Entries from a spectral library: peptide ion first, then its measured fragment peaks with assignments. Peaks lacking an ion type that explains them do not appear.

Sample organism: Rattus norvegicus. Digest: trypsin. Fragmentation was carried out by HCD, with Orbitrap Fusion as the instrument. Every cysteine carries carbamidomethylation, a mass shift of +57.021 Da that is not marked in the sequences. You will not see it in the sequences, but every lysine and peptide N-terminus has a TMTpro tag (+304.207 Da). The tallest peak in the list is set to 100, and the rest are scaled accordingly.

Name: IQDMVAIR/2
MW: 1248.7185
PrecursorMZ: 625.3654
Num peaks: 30
157.133 9 int AI-CO
158.092 11 y1-NH3
175.119 79 y1
185.128 5 int AI
244.093 7 int QD
271.176 14 y2-NH3
288.203 8 y2
302.153 9 int MVA
305.214 16 intact tag
342.213 11 y3-NH3
346.143 3 int DMV
359.240 12 y3
375.133 11 int QDM
390.303 13 a1
417.180 5 int DMVA
418.298 25 b1
441.282 4 y4-NH3
458.308 7 y4
474.201 7 int QDMV
546.357 8 b2
589.349 100 y5
661.383 59 b3
687.349 3 y6-NH3
704.375 8 y6
764.429 3 a4
792.424 32 b4
832.434 14 y7
863.495 3 a5
891.492 15 b5
962.529 17 b6
Est. probability: 99%

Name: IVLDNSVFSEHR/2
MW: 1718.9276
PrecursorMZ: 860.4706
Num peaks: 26
120.081 7 imm(F)
158.093 6 y1-NH3
175.119 77 y1
294.167 5 y2-H2O
295.151 15 y2-NH3
305.214 40 intact tag
312.178 90 y2
390.304 47 a1
418.299 100 b1
511.227 6 y4-NH3
517.367 48 b2
528.252 7 y4
630.451 14 b3
658.293 7 y5-NH3
675.322 10 y5
745.478 25 b4
851.467 11 precursor-H2O 2+
851.960 26 precursor-NH3 2+
946.551 15 b6
958.437 15 y8-NH3
975.464 90 y8
1045.620 12 b7
1090.491 18 y9
1192.689 6 b8
1203.574 27 y10
1302.643 40 y11
Est. probability: 99%

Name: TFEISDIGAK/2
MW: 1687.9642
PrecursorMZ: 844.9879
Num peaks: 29
120.081 6 imm(F)
277.118 9 int FE
305.214 46 intact tag
378.267 13 a1
406.262 52 b1
451.320 76 y1
522.357 28 y2
525.335 11 a2
553.330 32 b2
579.378 82 y3
654.377 13 a3
682.373 89 b3
692.462 63 y4
767.462 8 a4
795.457 36 b4
807.489 20 y5
835.984 6 precursor-H2O 2+
882.489 17 b5
894.521 45 y6
979.506 7 b6-H2O
997.516 100 b6
1007.604 15 y7
1082.603 6 a7
1110.600 32 b7
1136.646 7 y8
1167.620 19 b8
1210.664 5 a9
1238.657 14 b9
1283.716 11 y9
Est. probability: 99%

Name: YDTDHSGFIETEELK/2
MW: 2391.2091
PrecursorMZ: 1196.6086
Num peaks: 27
305.215 50 intact tag
440.283 15 a1
451.320 100 y1
468.278 27 b1
564.404 30 y2
583.304 36 b2
614.284 7 b8 2+
693.447 16 y3
799.379 59 b4
822.490 11 y4
908.443 10 a5
923.536 17 y5
936.438 32 b5
995.474 6 a6
996.476 7 a6 iso1
1005.461 6 b6-H2O
1023.470 15 b6
1052.578 16 y6
1147.649 33 y7-H2O
1165.661 11 y7
1187.602 12 precursor-H2O 2+
1199.565 11 a8
1227.560 15 b8
1340.641 14 b9
1369.754 9 y9
1456.778 7 y10
1593.843 13 y11
Est. probability: 99%

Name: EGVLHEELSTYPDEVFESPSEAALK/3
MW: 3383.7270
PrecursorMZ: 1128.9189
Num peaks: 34
213.087 8 int PD
259.092 9 int EE
267.109 11 int HE
305.214 9 intact tag
342.130 53 int PDE
396.150 9 int HEE
420.748 33 b5 2+
434.257 11 b1
441.198 32 int PDEV
451.320 77 y1
456.209 9 int PSEAA
477.198 9 int TYPD
485.269 46 b6 2+
505.192 8 int YPDE
549.791 100 b7 2+
562.353 13 a3
564.404 37 y2
590.346 30 b3
606.333 46 b8 2+
606.834 47 b8 2+ iso1
635.441 30 y3
640.845 15 b9-H2O 2+
641.345 22 b9-H2O 2+ iso1
649.849 13 b9 2+
691.368 35 b10-H2O 2+
691.870 40 b10-H2O 2+ iso1
703.430 51 b4
706.479 20 y4
781.905 17 b11 2+
840.491 10 b5
1019.604 35 y7
1098.575 18 b7
1106.636 14 y8
1211.660 9 b8
Est. probability: 99%